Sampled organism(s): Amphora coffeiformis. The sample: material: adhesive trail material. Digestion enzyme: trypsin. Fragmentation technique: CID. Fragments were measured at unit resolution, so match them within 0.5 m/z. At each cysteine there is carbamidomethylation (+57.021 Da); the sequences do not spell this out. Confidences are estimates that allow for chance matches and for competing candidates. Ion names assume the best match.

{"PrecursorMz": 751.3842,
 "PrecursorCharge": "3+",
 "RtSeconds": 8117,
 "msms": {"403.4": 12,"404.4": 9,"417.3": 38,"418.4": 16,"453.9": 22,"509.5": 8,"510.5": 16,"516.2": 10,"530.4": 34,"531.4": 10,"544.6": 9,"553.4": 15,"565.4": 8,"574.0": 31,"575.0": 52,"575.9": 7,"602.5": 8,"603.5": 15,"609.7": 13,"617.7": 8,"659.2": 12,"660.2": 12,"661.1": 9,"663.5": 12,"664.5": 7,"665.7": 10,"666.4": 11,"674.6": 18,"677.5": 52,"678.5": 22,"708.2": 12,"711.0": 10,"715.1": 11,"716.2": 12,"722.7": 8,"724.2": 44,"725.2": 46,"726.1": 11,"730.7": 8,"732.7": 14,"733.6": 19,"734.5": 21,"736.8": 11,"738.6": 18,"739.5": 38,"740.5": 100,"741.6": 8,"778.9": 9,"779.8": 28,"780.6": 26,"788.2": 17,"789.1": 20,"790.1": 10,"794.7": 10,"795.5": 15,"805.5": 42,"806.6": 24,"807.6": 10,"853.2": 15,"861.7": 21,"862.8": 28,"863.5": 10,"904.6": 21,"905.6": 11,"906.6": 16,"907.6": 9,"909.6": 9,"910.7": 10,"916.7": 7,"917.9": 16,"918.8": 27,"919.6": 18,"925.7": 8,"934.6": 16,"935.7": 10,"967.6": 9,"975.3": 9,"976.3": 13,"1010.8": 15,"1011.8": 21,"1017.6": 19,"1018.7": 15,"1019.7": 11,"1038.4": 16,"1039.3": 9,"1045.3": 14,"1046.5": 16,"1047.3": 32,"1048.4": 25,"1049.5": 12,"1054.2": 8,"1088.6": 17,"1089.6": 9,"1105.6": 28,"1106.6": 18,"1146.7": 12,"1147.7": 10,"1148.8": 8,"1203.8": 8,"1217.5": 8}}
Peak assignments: 553.4 [y9(2+)], 574.0 [b9(2+)], 674.6 [y11(2+)], 725.2 [y12(2+)], 789.1 [y13(2+)], 904.6 [b7], 1017.6 [b8], 1105.6 [y9], 1106.6 [y9 13C], 1146.7 [b9], 1147.7 [b9 13C], 1217.5 [y10-NH3]
Putative peptide: LHYFNQTIESLRQSDFPR via the M+1 peak
Conf.: 0.98
Alternative assignments: nothing close
Modifications: none
Formula: C101H151N29O30
Intensity explained: 14%
Cleavages seen: 5 of 17
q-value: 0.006
Protein match: Alpha-1,6-mannosyl-glycoprotein 2-beta-N-acetylglucosaminyltransferase (ACOF00016_LOCUS16402, A0A7S3LE26)
Location: 164-181